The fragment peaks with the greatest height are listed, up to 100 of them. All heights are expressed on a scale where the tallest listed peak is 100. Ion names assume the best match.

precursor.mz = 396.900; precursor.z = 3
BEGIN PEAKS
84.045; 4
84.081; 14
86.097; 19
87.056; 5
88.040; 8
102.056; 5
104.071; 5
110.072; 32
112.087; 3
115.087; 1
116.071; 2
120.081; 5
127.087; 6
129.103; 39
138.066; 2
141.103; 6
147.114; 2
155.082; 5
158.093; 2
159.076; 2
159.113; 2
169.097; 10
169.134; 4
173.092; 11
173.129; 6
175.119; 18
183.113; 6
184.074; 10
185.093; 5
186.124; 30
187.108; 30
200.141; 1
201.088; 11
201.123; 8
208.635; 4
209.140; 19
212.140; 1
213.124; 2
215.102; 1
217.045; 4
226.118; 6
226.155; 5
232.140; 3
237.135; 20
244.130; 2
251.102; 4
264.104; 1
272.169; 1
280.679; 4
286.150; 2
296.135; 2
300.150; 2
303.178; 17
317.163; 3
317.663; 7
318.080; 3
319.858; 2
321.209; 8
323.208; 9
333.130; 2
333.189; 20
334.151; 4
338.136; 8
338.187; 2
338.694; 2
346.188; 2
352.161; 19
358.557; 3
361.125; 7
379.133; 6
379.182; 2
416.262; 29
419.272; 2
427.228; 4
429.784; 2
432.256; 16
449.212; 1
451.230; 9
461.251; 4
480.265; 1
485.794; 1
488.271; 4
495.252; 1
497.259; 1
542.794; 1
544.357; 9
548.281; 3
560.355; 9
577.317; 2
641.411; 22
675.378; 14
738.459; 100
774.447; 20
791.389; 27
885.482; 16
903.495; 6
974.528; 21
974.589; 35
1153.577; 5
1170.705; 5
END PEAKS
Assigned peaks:
y1+ +R	175.119
y6+	641.411
y6++	321.209
y7+ +P	738.459
b2+ +GP	155.082
b6+	451.230
b7+ +P	548.281
y1-NH3+	158.093
y9-NH3++	432.256
a2+	127.087
internal-GPA	226.118
K-NH3 immonium	84.081
L/I immonium	86.097
R-NH3 immonium	112.087
Peptide matches:
1) GPGPAAPGLPKAR, probability 85%
Mods: none | Theoretical neutral mass: 1187.6775 Da | Bond coverage: 4 of 12 | Neutral mass: 1187.678 Da | Residues the ladder does not order: G1-P2, G3-A6, G8-A12
Another precursor seems to contribute: NVAEVDKVTGR/3 at m/z 396.55, with y2+ 232.140, y3+ 333.189, y5+ 560.355, y6+ 675.378, y7+ 774.447, y8+ 903.495, y9+ 974.528

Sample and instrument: The sample derives from Homo sapiens. Recorded for this sample: extract: MHC class I immunoprecipitated peptides. These are peptides measured without any protease digest. Spectrometer: orbitrap.